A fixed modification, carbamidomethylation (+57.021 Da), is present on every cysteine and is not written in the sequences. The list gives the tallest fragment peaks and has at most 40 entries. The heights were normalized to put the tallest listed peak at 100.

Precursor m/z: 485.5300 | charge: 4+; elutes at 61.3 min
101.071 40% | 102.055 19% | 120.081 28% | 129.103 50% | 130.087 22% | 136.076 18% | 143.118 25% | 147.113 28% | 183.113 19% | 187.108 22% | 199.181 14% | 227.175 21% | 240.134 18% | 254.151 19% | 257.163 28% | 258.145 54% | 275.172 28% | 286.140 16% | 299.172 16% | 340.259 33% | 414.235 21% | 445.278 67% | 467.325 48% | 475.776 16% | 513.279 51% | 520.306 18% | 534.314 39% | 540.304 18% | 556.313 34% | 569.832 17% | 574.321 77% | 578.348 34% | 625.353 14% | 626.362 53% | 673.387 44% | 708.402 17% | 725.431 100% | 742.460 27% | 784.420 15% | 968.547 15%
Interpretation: QRLDIVKDVAQVEGIQK
P(correct): 0.99
Formula: C84H147N25O27
Monoisotopic mass: 1938.0898 Da
Cleavages seen: 11 of 16
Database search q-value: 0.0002
Protein match: Spore coat protein (sipL, Q181G7)
Residues whose order the peaks leave open: Q1-D4, K7-D8, G14-I15
Peak annotations:
* 147.113 = y1
* 275.172 = y2
* 445.278 = y4
* 574.321 = y5
* 673.387 = y6
* 513.279 = b4
* 626.362 = b5
* 725.431 = b6
* 968.547 = b8
* 534.314 = b9++
* 569.832 = b10++
* 129.103 = y1-H2O
* 130.087 = y1-NH3
* 257.163 = y2-H2O
* 258.145 = y2-NH3
* 556.313 = y5-H2O
* 784.420 = y7-NH3
* 708.402 = b6-NH3
* 475.776 = b8-H2O++
* 625.353 = b11-NH3++
* 101.071 = a1
* 286.140 = internal-DVA
* 299.172 = internal-VAQ
* 414.235 = internal-KDVA
* 102.055 = imm E

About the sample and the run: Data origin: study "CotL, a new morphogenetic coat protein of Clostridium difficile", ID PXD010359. Sample organism: Clostridioides difficile 630. Sample conditions: strain: 630; material: spores; extract: total spore proteins, urea 8 M. For digestion, trypsin was used. Measured on Q Exactive HF (HCD).